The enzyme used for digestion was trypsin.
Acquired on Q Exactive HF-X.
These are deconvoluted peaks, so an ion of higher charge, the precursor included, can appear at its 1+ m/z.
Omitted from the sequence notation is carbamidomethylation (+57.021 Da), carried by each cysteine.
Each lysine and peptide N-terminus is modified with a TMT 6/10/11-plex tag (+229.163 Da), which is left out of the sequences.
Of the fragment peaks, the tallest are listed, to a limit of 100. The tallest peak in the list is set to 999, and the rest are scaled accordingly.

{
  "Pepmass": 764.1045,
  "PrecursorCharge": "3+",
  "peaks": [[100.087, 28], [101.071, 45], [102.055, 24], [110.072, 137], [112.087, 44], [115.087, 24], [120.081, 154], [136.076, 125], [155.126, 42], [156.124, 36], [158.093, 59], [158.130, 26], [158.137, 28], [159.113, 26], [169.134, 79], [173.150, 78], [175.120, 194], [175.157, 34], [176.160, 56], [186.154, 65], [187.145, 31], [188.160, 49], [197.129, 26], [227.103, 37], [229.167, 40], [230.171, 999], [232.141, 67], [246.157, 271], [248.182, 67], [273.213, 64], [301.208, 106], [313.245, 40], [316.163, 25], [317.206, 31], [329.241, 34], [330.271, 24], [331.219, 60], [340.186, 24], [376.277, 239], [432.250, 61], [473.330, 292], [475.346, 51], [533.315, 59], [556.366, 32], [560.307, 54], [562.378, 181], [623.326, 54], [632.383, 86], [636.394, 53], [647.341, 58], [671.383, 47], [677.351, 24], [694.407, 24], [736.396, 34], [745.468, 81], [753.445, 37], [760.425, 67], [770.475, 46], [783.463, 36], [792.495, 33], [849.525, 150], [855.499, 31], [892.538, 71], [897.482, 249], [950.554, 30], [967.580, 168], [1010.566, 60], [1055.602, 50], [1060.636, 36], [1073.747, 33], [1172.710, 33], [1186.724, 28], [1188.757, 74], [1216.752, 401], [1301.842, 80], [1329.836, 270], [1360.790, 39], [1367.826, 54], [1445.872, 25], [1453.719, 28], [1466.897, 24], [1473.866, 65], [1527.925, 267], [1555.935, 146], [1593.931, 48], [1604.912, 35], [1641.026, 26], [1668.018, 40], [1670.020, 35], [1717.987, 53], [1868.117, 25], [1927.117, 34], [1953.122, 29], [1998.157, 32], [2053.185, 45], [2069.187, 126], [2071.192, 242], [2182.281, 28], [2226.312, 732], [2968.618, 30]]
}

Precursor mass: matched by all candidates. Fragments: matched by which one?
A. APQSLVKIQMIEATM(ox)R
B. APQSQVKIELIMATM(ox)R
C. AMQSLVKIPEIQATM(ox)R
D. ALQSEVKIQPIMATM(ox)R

Selected: C, AMQSLVKIPEIQATM(ox)R.

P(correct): 0.99
Peaks accounted for: intact tag = 230.171, b7 = 1216.752, b8 = 1329.836, y8-CH4SO = 897.482, y1 = 175.120, b10 = 1555.935, b1 = 301.208, a8 = 1301.842, a7 = 1188.757, b5 = 760.425, a1 = 273.213, b2 = 432.250, y9-CH4SO = 1010.566, y1-NH3 = 158.093, b4 = 647.341, y10-CH4SO = 1367.826, b3 = 560.307, y6-CH4SO = 671.383, imm(Q) = 101.071, imm(R-NH3) = 112.087, b13 = 1868.117, y11-CH4SO = 1466.897, imm(E) = 102.055